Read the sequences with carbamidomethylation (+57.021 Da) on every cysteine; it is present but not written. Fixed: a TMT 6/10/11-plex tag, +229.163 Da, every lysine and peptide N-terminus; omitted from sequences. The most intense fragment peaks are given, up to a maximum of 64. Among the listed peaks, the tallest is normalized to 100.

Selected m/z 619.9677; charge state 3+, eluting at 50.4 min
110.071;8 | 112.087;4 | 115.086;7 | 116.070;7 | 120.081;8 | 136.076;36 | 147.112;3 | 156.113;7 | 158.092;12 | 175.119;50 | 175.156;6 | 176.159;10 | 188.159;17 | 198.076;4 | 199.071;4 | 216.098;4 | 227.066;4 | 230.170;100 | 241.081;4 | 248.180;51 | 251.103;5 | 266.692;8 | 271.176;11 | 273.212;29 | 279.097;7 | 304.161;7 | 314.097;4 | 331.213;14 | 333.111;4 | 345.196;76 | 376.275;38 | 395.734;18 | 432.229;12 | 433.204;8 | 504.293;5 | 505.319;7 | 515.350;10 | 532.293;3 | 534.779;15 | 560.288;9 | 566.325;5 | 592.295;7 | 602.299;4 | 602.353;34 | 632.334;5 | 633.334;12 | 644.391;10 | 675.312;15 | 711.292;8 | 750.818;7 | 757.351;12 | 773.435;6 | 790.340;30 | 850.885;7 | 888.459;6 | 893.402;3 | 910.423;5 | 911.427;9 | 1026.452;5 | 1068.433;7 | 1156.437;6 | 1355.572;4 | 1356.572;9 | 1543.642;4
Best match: N[Deamidated]SQDDYDEERK, near certain
Modified residues: deamidation on N1
Mass error: +1.0 ppm
Intensity explained: 51%
Bonds covered: 9 of 10
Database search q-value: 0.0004
Observed mass: 1856.881 Da
Interpreted peaks:
  376.275 y1
  266.692 y2^2
  331.213 y3^2
  395.734 y4^2
  534.779 y6^2
  592.295 y7^2
  757.351 y10^2
  345.196 b1
  432.229 b2
  560.288 b3
  675.312 b4
  790.340 b5
  1068.433 b7
  515.350 y2-NH3
  644.391 y3-NH3
  773.435 y4-NH3
  888.459 y5-NH3
  532.293 a3
  112.087 imm(R-NH3)
  136.076 imm(Y)
  230.170 whole tag

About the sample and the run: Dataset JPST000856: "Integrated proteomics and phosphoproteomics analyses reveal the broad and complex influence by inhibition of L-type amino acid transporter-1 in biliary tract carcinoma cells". This one is from Homo sapiens. Recorded for this sample: strain: KKU-100; material: biliary tract cancer cells; extract: whole proteome. Protease: trypsin. Acquisition was done on Q Exactive.